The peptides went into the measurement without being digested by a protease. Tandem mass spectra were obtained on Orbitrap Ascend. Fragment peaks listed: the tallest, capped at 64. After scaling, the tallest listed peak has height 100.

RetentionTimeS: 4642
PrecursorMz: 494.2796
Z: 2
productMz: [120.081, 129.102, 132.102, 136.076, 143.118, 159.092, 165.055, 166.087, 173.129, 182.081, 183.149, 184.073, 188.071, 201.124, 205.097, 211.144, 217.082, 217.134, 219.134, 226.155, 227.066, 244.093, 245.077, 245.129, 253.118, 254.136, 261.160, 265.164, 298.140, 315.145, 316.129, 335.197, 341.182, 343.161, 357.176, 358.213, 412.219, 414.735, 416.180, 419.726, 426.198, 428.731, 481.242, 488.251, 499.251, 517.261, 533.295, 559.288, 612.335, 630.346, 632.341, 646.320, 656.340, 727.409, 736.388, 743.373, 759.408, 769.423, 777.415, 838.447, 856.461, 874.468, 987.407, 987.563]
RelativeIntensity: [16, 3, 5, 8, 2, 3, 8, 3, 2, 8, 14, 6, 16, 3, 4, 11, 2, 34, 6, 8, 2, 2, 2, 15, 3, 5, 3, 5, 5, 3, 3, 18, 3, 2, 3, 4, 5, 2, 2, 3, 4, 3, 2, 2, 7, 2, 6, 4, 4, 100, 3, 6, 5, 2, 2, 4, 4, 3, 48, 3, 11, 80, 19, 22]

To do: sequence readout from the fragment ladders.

A precursor at m/z 494.2796 with charge 2+ means a neutral mass of 986.545 Da.

y ladder, read from the C-terminal end, beginning with water plus a proton (19.018):
y1 132.102: +113.084 = L/I
y2 219.134: +87.032 = S
y? 533.295: +314.161 = a gap consistent with K + W
y? 630.346: +97.051 = P
y? 777.415: +147.069 = F
y? 874.468: +97.053 = P
From the last y ion to the intact peptide (MH+): 113.08 = L/I

b series | from N-terminus | start H+ (1.007):
b2 211.144: +210.137 = a gap consistent with L/I + P
b3 358.213: +147.069 = F
b? 769.423: +411.210 = a gap, left open
b? 856.461: +87.038 = S
Mass difference, last b ion to MH+ minus H2O: 113.08 = L/I

Combined: LPFP[314.161]SL. These steps give only the mass of each gap. Leu and Ile weigh the same, so both are written L.

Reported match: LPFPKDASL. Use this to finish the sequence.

314.161 = KDA (calculated 314.159)
Peptide mass: 986.544 Da (calculated).

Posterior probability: 99%
Peaks accounted for: 120.081 immonium F, 132.102 y1, 183.149 a2, 201.124 y2-H2O, 211.144 b2, 217.134 int. PF-CO, 219.134 y2, 226.155 int. PK, 245.129 int. PF, 341.182 b6-NH3^2+, 358.213 b3, 412.219 int. PKDA, 419.726 b8-H2O^2+, 428.731 b8^2+, 488.251 int. FPKD, 499.251 int. PKDAS, 533.295 y5, 612.335 y6-H2O, 630.346 y6, 656.340 int. PFPKDA, 759.408 y7-H2O, 769.423 b7, 777.415 y7, 838.447 b8-H2O, 856.461 b8, 874.468 y8